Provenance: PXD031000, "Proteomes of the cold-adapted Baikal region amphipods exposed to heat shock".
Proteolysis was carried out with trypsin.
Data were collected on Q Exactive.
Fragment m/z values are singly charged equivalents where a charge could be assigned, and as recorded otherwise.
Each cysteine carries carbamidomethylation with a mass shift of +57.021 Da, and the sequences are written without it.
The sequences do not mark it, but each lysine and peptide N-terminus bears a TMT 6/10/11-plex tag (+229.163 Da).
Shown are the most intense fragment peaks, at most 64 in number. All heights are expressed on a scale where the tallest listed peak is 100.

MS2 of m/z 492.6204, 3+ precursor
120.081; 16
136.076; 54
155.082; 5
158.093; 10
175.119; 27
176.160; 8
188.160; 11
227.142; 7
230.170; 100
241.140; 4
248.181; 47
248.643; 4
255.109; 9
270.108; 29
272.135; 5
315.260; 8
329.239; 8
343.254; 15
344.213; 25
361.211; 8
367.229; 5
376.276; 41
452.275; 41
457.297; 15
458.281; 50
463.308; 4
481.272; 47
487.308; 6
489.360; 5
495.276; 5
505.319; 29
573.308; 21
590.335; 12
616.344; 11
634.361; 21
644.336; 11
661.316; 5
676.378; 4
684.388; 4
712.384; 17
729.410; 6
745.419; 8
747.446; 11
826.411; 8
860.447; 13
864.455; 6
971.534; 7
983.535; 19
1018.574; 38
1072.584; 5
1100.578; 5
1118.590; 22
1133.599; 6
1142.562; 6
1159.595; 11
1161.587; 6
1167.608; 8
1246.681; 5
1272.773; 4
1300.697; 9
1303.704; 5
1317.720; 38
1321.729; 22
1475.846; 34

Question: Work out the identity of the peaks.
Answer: 376.28 is y1 +K; 505.32 is y2 +E; 634.36 is y3 +E; 747.45 is y4 +L; 452.28 is y5(2+) +R; 1018.57 is y6 +D; 329.24 is b1 +V; 458.28 is b2 +E; 573.31 is b3 +D; 729.41 is b4 +R; 971.53 is b6 +LE; 1100.58 is b7 +E; 487.31 is y2-H2O; 616.34 is y3-H2O; 712.38 is b4-NH3; 1072.58 is a7; 1475.85 is precursor; 230.17 is whole tag

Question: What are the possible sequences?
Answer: VEDRLEEK, 0.99

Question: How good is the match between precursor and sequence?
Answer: Referenced to the computed m/z of 492.6205, the error is -0.2 ppm.